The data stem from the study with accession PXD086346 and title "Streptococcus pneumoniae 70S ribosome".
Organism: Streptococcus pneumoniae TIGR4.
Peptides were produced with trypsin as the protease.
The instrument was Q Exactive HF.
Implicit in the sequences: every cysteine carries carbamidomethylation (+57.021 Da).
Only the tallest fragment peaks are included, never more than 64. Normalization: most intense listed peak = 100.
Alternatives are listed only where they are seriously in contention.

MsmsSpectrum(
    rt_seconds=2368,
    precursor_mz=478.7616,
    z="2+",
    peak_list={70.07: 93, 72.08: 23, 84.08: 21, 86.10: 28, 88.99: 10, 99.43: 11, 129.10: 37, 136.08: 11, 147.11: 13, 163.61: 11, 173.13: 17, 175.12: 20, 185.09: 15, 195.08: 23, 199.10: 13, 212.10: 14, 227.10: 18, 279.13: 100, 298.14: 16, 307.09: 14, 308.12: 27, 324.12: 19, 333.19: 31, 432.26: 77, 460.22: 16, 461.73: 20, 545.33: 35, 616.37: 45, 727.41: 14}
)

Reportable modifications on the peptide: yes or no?
No, none to report.

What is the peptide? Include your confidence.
{"NPEAIVTGR": "99%"}

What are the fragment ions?
70.07 (imm(P)), 72.08 (imm(V)), 86.10 (imm(L/I)), 175.12 (y1), 195.08 (b2-NH3), 199.10 (int(PE-CO)), 212.10 (b2), 227.10 (int(PE)), 324.12 (b3-NH3), 333.19 (y3), 432.26 (y4), 545.33 (y5), 616.37 (y6), 727.41 (y7-H2O)

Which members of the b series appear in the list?
b2.

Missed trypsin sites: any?
No site was missed.